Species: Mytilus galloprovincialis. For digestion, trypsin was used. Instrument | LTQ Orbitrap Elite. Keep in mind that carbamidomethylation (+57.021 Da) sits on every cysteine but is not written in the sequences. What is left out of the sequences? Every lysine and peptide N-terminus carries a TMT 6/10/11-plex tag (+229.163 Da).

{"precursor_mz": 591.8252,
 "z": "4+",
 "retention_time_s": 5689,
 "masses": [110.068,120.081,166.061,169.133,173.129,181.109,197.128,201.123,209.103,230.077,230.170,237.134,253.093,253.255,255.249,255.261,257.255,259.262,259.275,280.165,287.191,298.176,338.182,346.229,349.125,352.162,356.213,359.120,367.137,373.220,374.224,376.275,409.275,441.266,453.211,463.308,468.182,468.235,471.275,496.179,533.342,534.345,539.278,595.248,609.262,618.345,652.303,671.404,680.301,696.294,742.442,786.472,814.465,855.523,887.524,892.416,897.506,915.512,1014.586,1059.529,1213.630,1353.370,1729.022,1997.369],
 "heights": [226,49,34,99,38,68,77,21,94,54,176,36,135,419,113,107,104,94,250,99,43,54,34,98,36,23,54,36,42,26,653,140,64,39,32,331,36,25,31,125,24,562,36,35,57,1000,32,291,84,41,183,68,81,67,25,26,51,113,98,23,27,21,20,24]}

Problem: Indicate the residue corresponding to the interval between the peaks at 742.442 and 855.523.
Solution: The spacing of 113.081 matches leucine or isoleucine (L/I), whose residue mass is 113.084.

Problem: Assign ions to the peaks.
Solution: 120.081 = F immonium | 169.133 = int(PV-CO) | 173.129 = int(VT-CO) | 181.109 = int(AH-CO) | 197.128 = int(PV) | 201.123 = int(VT) | 209.103 = int(AH) | 230.077 = int(DN) | 230.170 = cleaved tag | 237.134 = int(VH) | 253.093 = int(HD) | 280.165 = int(PVT-H2O) | 287.191 = b1 | 298.176 = int(PVT) | 338.182 = int(TVH) | 346.229 = a2 | 352.162 = int(VHD) | 356.213 = b2-H2O | 359.120 = int(DNE) | 367.137 = int(HDN) | 374.224 = b2 | 376.275 = y1 | 453.211 = int(TVHD) | 463.308 = y2 | 471.275 = b3 | 496.179 = int(HDNE) | 534.345 = y3 | 618.345 = b4 | 671.404 = y4 | 742.442 = y5 | 786.472 = a6 | 814.465 = b6 | 855.523 = y6 | 887.524 = a7 | 897.506 = b7-H2O | 915.512 = b7 | 1014.586 = b8 | 1213.630 = y9

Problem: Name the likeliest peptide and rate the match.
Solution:
#1 GSPFPVTVHDNELAHASK, probability 0.99

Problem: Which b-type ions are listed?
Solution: b1, b2, b3, b4, b6, b7 and b8.